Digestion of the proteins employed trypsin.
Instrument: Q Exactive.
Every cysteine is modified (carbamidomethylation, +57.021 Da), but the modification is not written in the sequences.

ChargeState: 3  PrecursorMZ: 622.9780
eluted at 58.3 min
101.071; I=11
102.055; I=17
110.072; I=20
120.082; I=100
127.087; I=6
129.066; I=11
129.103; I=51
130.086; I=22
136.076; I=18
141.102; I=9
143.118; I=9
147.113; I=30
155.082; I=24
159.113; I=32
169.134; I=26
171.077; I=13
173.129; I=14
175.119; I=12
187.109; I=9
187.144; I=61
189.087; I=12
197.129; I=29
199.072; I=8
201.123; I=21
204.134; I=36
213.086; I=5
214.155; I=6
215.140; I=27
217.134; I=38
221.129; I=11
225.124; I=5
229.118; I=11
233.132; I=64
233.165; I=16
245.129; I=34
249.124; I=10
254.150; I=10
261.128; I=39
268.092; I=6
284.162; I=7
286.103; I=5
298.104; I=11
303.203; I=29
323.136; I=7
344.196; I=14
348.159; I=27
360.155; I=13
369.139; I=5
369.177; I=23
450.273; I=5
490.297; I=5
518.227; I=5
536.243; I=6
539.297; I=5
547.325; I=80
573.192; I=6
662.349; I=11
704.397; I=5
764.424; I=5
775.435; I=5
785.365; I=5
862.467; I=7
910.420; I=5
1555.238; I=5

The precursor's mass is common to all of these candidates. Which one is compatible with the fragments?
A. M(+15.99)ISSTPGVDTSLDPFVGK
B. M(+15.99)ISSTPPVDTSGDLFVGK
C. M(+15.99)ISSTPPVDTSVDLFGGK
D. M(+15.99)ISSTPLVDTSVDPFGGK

A: M(+15.99)ISSTPGVDTSLDPFVGK.

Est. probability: 99%
What each peak is: [(120.082, "imm. F"), (127.087, "int. PG-CO"), (129.103, "y1-H2O"), (130.086, "y1-NH3"), (147.113, "y1"), (155.082, "int. PG"), (171.077, "int. ST-H2O"), (173.129, "int. IS-CO"), (187.109, "y2-NH3"), (189.087, "int. ST"), (197.129, "b2-CH4SO"), (201.123, "int. IS"), (204.134, "y2"), (213.086, "int. DP"), (217.134, "int. PF-CO"), (229.118, "int. LD"), (233.132, "a2"), (245.129, "int. PF"), (254.150, "int. PGV"), (261.128, "b2"), (284.162, "b3-CH4SO"), (303.203, "y3"), (344.196, "int. PFV"), (348.159, "b3"), (360.155, "int. DPF"), (369.177, "int. PGVD"), (450.273, "y4"), (518.227, "b5-H2O"), (536.243, "b5"), (547.325, "y5"), (662.349, "y6"), (775.435, "y7"), (862.467, "y8")]